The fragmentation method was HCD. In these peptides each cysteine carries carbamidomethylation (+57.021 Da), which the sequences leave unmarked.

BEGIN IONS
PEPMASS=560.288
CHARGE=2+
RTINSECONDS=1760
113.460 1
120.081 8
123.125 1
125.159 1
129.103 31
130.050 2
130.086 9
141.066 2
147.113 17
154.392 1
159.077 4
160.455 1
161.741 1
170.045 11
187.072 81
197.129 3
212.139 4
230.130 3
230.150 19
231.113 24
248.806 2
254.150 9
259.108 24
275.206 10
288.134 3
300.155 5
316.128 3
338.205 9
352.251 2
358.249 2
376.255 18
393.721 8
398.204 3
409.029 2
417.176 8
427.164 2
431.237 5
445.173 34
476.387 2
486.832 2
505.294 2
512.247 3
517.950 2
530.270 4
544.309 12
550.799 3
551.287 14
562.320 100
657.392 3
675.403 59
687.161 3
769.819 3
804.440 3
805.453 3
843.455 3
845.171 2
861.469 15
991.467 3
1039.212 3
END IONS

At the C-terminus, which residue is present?
Lysine (K)

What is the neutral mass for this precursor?
The value is 1118.561 Da, the product of (m/z − 1.00728) and 2.

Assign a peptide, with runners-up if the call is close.
(pyro)-QFGEIGETKK
Confidence: 99%

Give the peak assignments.
y(1) = 147.113; y(2) = 275.206; y(3) = 376.255; y(4) = 505.294; y(5) = 562.320; y(6) = 675.403; y(6) 2+ = 338.205; y(7) = 804.440; y(8) = 861.469; y(8) 2+ = 431.237; b(2) = 259.108; b(3) = 316.128; b(4) = 445.173; y(1)-H2O = 129.103; y(1)-NH3 = 130.086; y(3)-H2O = 358.249; y(5)-H2O = 544.309; y(6)-H2O = 657.392; y(7)-H2O 2+ = 393.721; y(8)-H2O = 843.455; b(4)-H2O = 427.164; a(2) = 231.113; a(3) = 288.134; a(4) = 417.176; parent-H2O 2+ = 551.287; internal-GE-CO = 159.077; internal-GE = 187.072; internal-TK-H2O = 212.139; internal-TK = 230.150; internal-GEI = 300.155; immonium F = 120.081

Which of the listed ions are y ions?
y1, y2, y3, y4, y5, y6, y7 and y8.

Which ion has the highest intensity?
What appears at m/z 562.320 is y(5), namely the last 5 residues (GETKK), charge 1+.

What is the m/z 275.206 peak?
Assignment for m/z 275.206: y(2), i.e. the last 2 residues (KK), charge 1+.